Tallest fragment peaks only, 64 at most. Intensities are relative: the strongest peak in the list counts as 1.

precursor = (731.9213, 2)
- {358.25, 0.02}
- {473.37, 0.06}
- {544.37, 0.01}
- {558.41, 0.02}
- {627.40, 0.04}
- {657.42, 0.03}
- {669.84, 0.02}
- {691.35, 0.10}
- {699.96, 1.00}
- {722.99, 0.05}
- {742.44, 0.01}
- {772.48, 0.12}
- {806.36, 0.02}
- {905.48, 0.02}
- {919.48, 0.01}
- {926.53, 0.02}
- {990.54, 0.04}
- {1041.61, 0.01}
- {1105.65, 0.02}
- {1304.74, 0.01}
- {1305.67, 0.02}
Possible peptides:
  [TMT6plex]-QSLVDM[Oxidation]APK[TMT6plex] (high)
Modified residues: a TMT 6/10/11-plex tag on the N-terminus, oxidation on M6 and a TMT 6/10/11-plex tag on K9
Error: +0.9 ppm
Intensity explained: 28%
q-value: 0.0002
From protein: DNA-directed RNA polymerases I, II, and III subunit RPABC1 (POLR2E, P19388)
Labelled peaks:
473.37  y(2)
544.37  y(3)
558.41  b(3)
657.42  b(4)
691.35  y(4)
722.99  precursor-H2O^2+
772.48  b(5)
919.48  b(6)
990.54  b(7)
1105.65  y(8)

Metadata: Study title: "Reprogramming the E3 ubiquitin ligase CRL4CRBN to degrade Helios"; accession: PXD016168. This one is from Homo sapiens. Experimental condition: run type: fraction series; strain: Jurkat; material: cells; health: T-cell acute lymphoblastic leukemia cell line; time: 4 hours; tmt channels: vehicle (DMSO) x3, ALV1 1 µM, ALV2 1 µM; fraction: 7. Proteolysis: trypsin. The instrument was Orbitrap Fusion Lumos, and the fragmentation method was CID. Low-resolution MS/MS; allow 0.5 m/z on fragment masses.